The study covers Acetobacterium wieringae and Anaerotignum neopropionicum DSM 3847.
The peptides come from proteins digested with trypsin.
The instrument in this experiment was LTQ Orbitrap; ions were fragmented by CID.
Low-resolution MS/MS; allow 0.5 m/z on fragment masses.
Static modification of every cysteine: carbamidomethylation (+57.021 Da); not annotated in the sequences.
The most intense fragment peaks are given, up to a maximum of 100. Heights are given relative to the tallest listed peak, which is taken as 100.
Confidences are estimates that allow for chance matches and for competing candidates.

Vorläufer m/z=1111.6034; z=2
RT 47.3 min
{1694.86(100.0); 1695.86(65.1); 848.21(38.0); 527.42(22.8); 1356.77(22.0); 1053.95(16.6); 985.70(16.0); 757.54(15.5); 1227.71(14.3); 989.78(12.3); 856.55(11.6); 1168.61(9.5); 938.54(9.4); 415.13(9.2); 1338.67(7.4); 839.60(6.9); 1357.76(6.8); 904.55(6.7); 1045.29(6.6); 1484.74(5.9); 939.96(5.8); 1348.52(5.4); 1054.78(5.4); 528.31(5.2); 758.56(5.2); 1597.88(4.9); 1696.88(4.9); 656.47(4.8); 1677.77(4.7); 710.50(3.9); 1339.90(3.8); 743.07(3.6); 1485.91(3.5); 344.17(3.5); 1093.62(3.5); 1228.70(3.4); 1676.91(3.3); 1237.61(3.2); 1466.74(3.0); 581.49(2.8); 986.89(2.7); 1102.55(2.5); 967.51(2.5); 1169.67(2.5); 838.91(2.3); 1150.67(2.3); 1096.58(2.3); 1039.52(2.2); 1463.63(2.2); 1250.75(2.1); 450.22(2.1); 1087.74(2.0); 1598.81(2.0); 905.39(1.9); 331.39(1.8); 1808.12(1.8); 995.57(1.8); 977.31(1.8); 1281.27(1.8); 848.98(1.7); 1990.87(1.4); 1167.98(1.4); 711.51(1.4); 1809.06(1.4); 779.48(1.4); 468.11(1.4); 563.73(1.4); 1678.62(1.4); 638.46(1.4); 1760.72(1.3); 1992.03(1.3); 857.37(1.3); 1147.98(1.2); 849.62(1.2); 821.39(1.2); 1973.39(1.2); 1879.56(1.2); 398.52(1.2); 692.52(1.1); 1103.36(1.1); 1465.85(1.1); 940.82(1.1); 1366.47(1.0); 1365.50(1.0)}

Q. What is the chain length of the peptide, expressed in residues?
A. 20 residues.

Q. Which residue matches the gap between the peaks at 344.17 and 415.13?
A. Observed difference: 70.96. Matching residue: alanine (A). Residue mass: 71.04.

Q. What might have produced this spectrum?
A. DEVAIPLKEIEEVTEPVVGR
Confidence: near certain, 99%
Close rivals: none found

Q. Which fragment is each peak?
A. b(3) 344.17, b(4) 415.13, y(5) 527.42, y(6) 656.47, a(7) 710.50, y(13)^2 743.07, y(7) 757.54, y(7) isotope 758.56, y(15)^2 848.21, y(8) 856.55, y(8) isotope 857.37, y(16)^2 904.55, y(9) 985.70, y(9) isotope 986.89, y(18)^2 989.78, y(19)-H2O^2 1045.29, y(19)^2 1053.95, y(10)-H2O 1096.58, parent-H2O^2 1102.55, y(11) 1227.71, y(11) isotope 1228.70, b(11) 1237.61, y(12) 1356.77, y(12) isotope 1357.76, b(13) 1465.85, y(13)-H2O 1466.74, y(13) 1484.74, y(13) isotope 1485.91, y(14) 1597.88, y(14) isotope 1598.81, y(15)-H2O 1676.91, y(15) 1694.86

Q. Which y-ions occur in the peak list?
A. y5, y6, y7, y8, y9, y11, y12, y13, y14, y15, y16, y18 and y19.

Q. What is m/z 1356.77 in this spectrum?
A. m/z 1356.77, ion y(12), the last 12 residues (EIEEVTEPVVGR), charge 1+.

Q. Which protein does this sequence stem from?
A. Uncharacterized protein (FXB42_07385, A0A5D0WN17, Acetobacterium wieringae), residues 487 to 506 (other genes whose proteins hold it: 2).

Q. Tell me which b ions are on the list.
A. b3, b4, b11 and b13.